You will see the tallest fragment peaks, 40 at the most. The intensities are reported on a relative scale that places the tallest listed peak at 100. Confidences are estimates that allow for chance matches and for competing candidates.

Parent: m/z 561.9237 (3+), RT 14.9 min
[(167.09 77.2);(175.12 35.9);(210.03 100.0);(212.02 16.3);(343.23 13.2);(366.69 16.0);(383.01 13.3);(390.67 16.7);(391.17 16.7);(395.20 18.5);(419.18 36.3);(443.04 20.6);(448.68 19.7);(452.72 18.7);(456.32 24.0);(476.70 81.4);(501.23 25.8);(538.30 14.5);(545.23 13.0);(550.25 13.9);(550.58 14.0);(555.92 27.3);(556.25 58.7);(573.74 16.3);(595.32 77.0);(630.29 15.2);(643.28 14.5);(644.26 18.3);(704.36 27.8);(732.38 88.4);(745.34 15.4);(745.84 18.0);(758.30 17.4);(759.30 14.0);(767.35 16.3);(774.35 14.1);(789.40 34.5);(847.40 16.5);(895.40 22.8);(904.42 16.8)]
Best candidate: [Carbamidomethyl]-HNERQDDHGYISR
Reliability: 45%
Alternative assignments: H[Carbamidomethyl]NERQDDHGYISR, probability 30%
The fragments leave the site open.
Measured neutral mass: 1682.749 Da
Annotated peaks for the first candidate: 175.12 = y1; 538.30 = y4; 595.32 = y5; 732.38 = y6; 366.69 = y6^2+; 847.40 = y7; 745.34 = y12^2+; 419.18 = b6^2+; 476.70 = b7^2+; 545.23 = b8^2+; 573.74 = b9^2+; 167.09 = a1; 555.92 = precursor-H2O^3+; 556.25 = precursor-NH3^3+; 745.84 = y12^2+ isotope

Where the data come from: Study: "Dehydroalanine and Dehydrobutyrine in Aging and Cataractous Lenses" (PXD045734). The sample derives from Homo sapiens. Sample conditions: material: lens fiber cells; extract: urea-insoluble fraction. Digestion enzyme: trypsin. MS/MS on Q Exactive, fragmentation by HCD.